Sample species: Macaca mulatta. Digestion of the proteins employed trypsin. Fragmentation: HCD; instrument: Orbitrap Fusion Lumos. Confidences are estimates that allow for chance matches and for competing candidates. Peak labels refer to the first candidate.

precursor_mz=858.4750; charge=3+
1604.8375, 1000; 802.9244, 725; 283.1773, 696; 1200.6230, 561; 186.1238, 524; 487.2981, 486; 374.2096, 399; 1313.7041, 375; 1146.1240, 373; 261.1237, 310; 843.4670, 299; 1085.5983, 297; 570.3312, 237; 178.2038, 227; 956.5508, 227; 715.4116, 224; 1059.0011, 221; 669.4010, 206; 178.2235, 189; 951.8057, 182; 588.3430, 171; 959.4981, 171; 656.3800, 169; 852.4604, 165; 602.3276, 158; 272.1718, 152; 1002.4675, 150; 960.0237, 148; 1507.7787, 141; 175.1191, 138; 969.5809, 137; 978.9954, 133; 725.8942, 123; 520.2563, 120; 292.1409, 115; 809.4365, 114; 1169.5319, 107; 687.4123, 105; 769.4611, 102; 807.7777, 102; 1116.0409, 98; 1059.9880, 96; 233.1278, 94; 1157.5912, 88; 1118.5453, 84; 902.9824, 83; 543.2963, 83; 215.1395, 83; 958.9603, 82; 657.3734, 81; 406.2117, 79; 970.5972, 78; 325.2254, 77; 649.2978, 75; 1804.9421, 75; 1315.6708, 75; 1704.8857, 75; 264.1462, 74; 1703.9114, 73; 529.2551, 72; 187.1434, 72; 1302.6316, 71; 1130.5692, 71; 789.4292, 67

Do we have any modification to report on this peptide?
None to report.

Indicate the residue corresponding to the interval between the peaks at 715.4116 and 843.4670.
The difference is 128.0554, which corresponds to glutamine (Q), residue mass 128.0586.

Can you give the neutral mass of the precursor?
2572.403 Da. Working: subtract the proton mass 1.00728 from the m/z, then multiply by 3.

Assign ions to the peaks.
1604.8375 = y14, 802.9244 = y14^2+, 283.1773 = b3, 1200.6230 = y10, 186.1238 = internal-GK, 487.2981 = y4, 374.2096 = y3, 1313.7041 = y11, 1146.1240 = y20^2+, 261.1237 = internal-PY, 843.4670 = y7, 1085.5983 = y9, 956.5508 = y8, 715.4116 = y6, 588.3430 = internal-PYILT, 656.3800 = b6, 852.4604 = y15^2+, 602.3276 = y5, 1507.7787 = y13, 175.1191 = y1, 969.5809 = b9, 725.8942 = y12^2+, 292.1409 = internal-PGH, 809.4365 = b15^2+, 687.4123 = b13^2+, 769.4611 = b7, 233.1278 = internal-PY-CO, 902.9824 = y16^2+, 543.2963 = b5, 215.1395 = internal-LT, 649.2978 = internal-PGHLDE, 1804.9421 = y16, 1703.9114 = y15, 187.1434 = internal-LT-CO

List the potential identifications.
PGKPYILTVPGHLDEIQLDIQAR 99%

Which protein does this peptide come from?
Complement C4-B preproprotein (C4B, H9YW54), residues 247 to 269 (shared; other genes: 3).

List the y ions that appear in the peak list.
y1, y3, y4, y5, y6, y7, y8, y9, y10, y11, y12, y13, y14, y15, y16 and y20.